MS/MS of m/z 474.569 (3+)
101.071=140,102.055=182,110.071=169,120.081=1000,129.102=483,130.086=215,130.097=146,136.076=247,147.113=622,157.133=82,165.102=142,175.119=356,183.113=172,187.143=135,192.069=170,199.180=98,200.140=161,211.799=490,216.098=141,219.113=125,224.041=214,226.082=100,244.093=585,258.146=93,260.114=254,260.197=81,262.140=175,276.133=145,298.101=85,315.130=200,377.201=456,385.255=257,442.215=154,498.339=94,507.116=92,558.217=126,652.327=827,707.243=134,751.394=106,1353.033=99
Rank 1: NEADQLVFQTEK
P(correct): 0.99
PTMs: none
Elemental formula: C61H96N16O23
Calculated mass: 1420.6834 Da
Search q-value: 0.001
Protein: Chaperone protein DnaK (dnaK, P17820)
Protein positions: 507-518
Organism: Bacillus subtilis
Measured neutral mass: 1420.685 Da
Order taken from the database: N1-E2, D4-Q5, F8-Q9, T10-E11
Peak annotations:
101.071=140 immonium Q,102.055=182 immonium E,110.071=169 unassigned,120.081=1000 immonium F,129.102=483 y1-H2O,130.086=215 y1-NH3,130.097=146 unassigned,136.076=247 unassigned,147.113=622 y1,157.133=82 unassigned,165.102=142 unassigned,175.119=356 unassigned,183.113=172 unassigned,187.143=135 unassigned,192.069=170 unassigned,199.180=98 unassigned,200.140=161 unassigned,211.799=490 unassigned,216.098=141 a2,219.113=125 unassigned,224.041=214 unassigned,226.082=100 b2-H2O,244.093=585 b2,258.146=93 y2-H2O,260.114=254 unassigned,260.197=81 unassigned,262.140=175 unassigned,276.133=145 int. FQ,298.101=85 b3-NH3,315.130=200 b3,377.201=456 y3,385.255=257 unassigned,442.215=154 unassigned,498.339=94 unassigned,507.116=92 unassigned,558.217=126 b5,652.327=827 y5,707.243=134 unassigned,751.394=106 y6,1353.033=99 unassigned

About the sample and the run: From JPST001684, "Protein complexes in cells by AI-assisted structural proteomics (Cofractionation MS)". Biological source: Bacillus subtilis subsp. subtilis str. 168. Sample conditions: strain: 168. The peptides come from proteins digested with trypsin. Measured on Q Exactive.